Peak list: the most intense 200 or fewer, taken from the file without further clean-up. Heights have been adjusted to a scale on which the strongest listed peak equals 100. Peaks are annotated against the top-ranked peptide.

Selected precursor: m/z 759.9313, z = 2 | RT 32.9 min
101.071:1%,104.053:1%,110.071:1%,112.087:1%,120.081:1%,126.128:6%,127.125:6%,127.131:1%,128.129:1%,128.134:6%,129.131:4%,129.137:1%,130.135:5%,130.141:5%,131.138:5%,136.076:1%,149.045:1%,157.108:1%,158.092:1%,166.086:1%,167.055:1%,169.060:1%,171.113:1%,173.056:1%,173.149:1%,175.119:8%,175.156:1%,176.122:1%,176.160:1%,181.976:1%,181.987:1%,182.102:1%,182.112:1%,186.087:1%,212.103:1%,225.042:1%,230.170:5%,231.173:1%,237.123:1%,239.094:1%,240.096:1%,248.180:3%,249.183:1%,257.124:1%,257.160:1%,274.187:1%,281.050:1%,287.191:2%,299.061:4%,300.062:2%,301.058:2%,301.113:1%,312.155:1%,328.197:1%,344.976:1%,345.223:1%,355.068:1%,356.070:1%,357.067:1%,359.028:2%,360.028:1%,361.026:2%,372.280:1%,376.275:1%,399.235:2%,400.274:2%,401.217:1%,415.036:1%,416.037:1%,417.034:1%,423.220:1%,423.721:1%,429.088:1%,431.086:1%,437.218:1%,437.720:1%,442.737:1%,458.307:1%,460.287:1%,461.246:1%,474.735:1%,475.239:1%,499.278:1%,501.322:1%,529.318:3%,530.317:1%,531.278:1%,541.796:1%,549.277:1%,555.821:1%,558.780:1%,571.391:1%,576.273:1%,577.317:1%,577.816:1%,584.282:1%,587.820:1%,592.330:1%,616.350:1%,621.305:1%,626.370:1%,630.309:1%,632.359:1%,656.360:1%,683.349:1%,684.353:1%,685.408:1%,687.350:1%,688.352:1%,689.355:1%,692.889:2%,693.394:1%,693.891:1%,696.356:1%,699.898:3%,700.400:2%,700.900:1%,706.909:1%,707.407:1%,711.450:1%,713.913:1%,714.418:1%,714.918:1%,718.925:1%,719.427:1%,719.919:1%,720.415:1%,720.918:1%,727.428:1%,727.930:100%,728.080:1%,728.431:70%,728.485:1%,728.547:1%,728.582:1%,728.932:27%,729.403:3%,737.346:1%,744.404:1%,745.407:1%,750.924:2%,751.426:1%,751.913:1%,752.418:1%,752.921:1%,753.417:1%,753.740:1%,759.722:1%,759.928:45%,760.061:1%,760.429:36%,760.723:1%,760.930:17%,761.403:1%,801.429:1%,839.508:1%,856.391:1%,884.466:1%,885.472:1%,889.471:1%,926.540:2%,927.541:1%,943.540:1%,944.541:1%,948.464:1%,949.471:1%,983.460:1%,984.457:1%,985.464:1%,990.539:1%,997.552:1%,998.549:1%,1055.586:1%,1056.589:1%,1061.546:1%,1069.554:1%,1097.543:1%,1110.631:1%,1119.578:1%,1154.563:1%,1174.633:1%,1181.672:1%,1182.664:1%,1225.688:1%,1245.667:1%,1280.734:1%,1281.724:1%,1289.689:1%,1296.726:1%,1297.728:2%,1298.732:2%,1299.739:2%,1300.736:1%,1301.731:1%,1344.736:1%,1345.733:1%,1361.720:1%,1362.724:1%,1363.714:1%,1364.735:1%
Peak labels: Imm-Q = 101.071, Imm-M = 104.053, Imm-R-NH3 = 112.087, tag reporter = 126.128, tag reporter = 127.125, tag reporter = 127.131, tag reporter = 128.129, tag reporter = 128.134, tag reporter = 129.131, tag reporter = 129.137, tag reporter = 130.135, tag reporter = 130.141, tag reporter = 131.138, y1-H2O = 157.108, y1-NH3 = 158.092, y1 = 175.119, y1 M+1 = 176.122, tag ion = 230.170, tag ion M+1 = 231.173, y2-NH3 = 257.160, y2 = 274.187, b1 = 287.191, y3-NH3 = 328.197, y3 = 345.223, a2 = 372.280, b2 = 400.274, y4 = 458.307, a3 = 501.322, b3 = 529.318, b3 M+1 = 530.317, y5 = 571.391, b4 = 616.350, y7-CH4SO = 711.450, precursor-CH4SO²⁺ = 727.930, precursor-CH4SO²⁺ M+1 = 728.431, b5 = 744.404, b5 M+1 = 745.407, precursor-H2O²⁺ = 750.924, precursor-H2O²⁺ M+1 = 751.426, precursor²⁺ = 759.928, precursor²⁺ M+1 = 760.429, precursor²⁺ M+2 = 760.930, b6 = 801.429, y8-CH4SO = 839.508, b7-CH4SO = 884.466, b7-CH4SO M+1 = 885.472, y9-CH4SO = 926.540, y9-CH4SO M+1 = 927.541, b7 = 948.464, b7 M+1 = 949.471, y9 = 990.539, b8-CH4SO = 997.552, b8-CH4SO M+1 = 998.549, y10-CH4SO = 1055.586, y10-CH4SO M+1 = 1056.589, b8 = 1061.546, b9-CH4SO = 1110.631, y10 = 1119.578, b9 = 1174.633, b10-CH4SO = 1181.672, b10 = 1245.667, b11-CH4SO = 1280.734, b11 = 1344.736, b11 M+1 = 1345.733
Best hit: [+229.1629]-GLESQGM[+15.9949]ILAVR
Confidence in the match: 0.90
Not ruled out: none found
PTMs: a TMT 6/10/11-plex tag on the N-terminus and oxidation on M7
Precursor mass error: +2.8 ppm
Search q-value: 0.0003
From protein: Methionine--tRNA ligase (metG, A0ABX6NAD1)
Organism: Oceanidesulfovibrio marinus
Precursor neutral mass: 1517.848 Da

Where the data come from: The sample analysed here came from Oceanidesulfovibrio marinus. Conditions of this sample: run type: fraction series; strain: CS1; material: cells. The proteins were cleaved with trypsin. Fragmentation by HCD; spectra measured on Q Exactive Plus.